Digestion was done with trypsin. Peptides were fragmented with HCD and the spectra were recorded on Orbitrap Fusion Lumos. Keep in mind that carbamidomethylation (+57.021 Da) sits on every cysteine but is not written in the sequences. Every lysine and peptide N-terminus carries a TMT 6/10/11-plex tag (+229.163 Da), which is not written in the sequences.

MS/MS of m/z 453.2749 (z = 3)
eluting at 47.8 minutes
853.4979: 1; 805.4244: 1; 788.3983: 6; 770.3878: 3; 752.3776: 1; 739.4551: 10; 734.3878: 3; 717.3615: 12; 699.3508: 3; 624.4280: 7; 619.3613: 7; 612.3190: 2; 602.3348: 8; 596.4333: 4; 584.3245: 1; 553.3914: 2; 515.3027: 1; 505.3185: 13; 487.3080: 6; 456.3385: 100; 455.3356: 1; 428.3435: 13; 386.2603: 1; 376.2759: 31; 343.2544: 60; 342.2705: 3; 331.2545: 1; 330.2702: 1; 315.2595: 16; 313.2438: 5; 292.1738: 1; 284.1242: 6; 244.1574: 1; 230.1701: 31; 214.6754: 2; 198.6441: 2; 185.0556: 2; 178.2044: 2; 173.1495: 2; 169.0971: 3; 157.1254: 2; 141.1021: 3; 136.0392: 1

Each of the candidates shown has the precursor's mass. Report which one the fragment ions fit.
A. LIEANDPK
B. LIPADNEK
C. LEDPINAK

(B)
A count of matched b and y ions gives 3 for A, 11 for B and 2 for C.

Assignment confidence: 99%
Fragment ions: 456.3385 b2 | 343.2544 b1 | 230.1701 cleaved tag | 376.2759 y1 | 315.2595 a1 | 428.3435 a2 | 505.3185 y2 | 717.3615 y4-NH3 | 739.4551 b5 | 602.3348 y3-NH3 | 624.4280 b4 | 619.3613 y3 | 487.3080 y2-H2O | 788.3983 y5-NH3 | 284.1242 int PAD | 596.4333 a4 | 734.3878 y4 | 141.1021 int PA-CO | 169.0971 int PA | 553.3914 b3 | 805.4244 y5 | 853.4979 b6 | 244.1574 y2-H2O 2+